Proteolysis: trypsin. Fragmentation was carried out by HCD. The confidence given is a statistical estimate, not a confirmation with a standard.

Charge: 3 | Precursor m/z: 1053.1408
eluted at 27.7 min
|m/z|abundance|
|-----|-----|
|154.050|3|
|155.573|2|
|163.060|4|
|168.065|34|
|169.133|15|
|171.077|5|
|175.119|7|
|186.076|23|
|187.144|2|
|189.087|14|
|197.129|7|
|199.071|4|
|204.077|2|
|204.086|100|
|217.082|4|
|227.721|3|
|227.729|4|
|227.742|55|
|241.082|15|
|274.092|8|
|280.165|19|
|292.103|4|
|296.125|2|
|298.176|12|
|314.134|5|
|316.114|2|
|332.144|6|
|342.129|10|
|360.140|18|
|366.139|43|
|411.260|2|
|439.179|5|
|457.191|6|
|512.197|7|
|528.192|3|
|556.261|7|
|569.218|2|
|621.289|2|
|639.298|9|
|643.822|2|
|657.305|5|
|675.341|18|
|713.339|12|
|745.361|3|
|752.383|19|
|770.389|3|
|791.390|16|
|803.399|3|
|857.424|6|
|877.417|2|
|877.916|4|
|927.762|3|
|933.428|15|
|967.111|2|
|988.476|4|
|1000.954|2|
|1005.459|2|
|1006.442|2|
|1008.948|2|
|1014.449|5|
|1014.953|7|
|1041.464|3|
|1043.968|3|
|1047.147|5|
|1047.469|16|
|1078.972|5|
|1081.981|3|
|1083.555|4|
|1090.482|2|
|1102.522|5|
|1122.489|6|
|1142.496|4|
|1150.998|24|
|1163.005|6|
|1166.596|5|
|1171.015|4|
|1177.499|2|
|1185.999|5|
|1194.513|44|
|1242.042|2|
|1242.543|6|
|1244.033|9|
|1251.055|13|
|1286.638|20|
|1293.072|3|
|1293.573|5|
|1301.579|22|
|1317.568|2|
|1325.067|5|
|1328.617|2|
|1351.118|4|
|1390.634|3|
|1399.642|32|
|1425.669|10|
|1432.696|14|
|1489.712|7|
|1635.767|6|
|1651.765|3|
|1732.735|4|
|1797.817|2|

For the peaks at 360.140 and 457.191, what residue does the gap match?
Peak-to-peak difference 97.051; matches proline (P), residue mass 97.053.

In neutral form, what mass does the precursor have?
The neutral mass is 3156.401 Da, from (m/z − 1.00728) × 3.

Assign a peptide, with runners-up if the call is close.
[+42.0106]-TDTPVTLSGSEC[+57.0215]NGDRPPENGQQPSSQTR (0.99)

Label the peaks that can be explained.
PV-CO internal	169.133
y1	175.119
DT-CO internal	189.087
PV internal	197.129
DT-H2O internal	199.071
DT internal	217.082
b2-H2O	241.082
TPV-H2O internal	280.165
DTP-H2O internal	296.125
TPV internal	298.176
DTP internal	314.134
a3	332.144
b3-H2O	342.129
b3	360.140
PVTL internal	411.260
b4-H2O	439.179
b4	457.191
b5	556.261
b6-H2O	639.298
b6	657.305
y6	675.341
y13^2	713.339
b7-H2O	752.383
b7	770.389
y14^2	791.390
y7	803.399
b8	857.424
y16^2	877.417
y16^2 iso1	877.916
y26^3	933.428
y27^3	967.111
y9	988.476
y28^3	1005.459
y18^2	1014.449
y18^2 iso1	1014.953
precursor-NH3^3	1047.469
y19^2	1078.972
y10	1102.522
y20^2	1122.489
y21^2	1150.998
y22-NH3^2	1185.999
y22^2	1194.513
b23^2	1242.042
y23-NH3^2	1242.543
y23^2	1251.055
y24-NH3^2	1293.072
y24-NH3^2 iso1	1293.573
y24^2	1301.579
b25-H2O^2	1325.067
y12	1328.617
y25^2	1351.118
y26-H2O^2	1390.634
y26^2	1399.642
y13	1425.669
b16	1732.735